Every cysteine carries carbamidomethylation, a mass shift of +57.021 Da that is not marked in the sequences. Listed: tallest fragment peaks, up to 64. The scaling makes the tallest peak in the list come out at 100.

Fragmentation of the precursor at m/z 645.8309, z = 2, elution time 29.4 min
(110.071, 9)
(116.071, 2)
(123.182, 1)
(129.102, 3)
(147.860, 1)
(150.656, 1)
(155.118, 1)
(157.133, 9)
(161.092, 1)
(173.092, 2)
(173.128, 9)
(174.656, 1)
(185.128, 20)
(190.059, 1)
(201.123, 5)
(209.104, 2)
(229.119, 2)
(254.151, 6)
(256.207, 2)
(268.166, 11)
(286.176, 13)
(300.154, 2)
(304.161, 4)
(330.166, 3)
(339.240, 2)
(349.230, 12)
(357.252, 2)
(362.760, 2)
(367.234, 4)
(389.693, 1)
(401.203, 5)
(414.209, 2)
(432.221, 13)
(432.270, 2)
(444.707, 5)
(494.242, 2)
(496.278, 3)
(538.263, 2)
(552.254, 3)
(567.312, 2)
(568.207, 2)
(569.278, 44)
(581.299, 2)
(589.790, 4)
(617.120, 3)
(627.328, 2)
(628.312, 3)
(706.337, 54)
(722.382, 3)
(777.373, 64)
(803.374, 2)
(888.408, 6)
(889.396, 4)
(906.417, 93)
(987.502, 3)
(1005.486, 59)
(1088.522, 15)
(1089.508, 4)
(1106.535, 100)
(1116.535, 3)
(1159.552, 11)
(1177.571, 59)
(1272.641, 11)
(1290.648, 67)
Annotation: 1106.54 -> y9 | 906.42 -> y7 | 1290.65 -> prec | 777.37 -> y6 | 1177.57 -> y10 | 1005.49 -> y8 | 706.34 -> y5 | 569.28 -> y4 | 185.13 -> b2 | 1088.52 -> y9-H2O | 286.18 -> b3 | 432.22 -> y3 | 1159.55 -> y10-H2O | 268.17 -> b3-H2O | 157.13 -> a2 | 110.07 -> immonium H | 173.13 -> TV-CO internal | 888.41 -> y7-H2O | 201.12 -> TV internal | 444.71 -> y7-H2O²⁺ | 401.20 -> ATVE internal | 1089.51 -> y9-NH3 | 889.40 -> y7-NH3 | 304.16 -> y2 | 367.23 -> b4-H2O | 330.17 -> TVE internal | 722.38 -> b7 | 552.25 -> y4-NH3 | 496.28 -> b5-H2O | 1116.54 -> b10 | 987.50 -> b9 | 173.09 -> AT internal | 494.24 -> y8-H2O²⁺ | 209.10 -> AH internal | 567.31 -> b6-H2O | 414.21 -> y3-H2O | 229.12 -> VE internal | 300.15 -> VEA internal
Sequence: IATVEAHHQER, secure
Formula: C54H87N19O18 | Calculated mass: 1289.6476 Da | Precursor mass error: -0.3 ppm | Intensity explained: 91% | Bond coverage: 10 of 10 | Residues the ladder does not order: none

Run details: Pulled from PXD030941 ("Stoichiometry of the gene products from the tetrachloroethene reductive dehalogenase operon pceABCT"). Cleaved with trypsin. Data were collected on Orbitrap Exploris 480.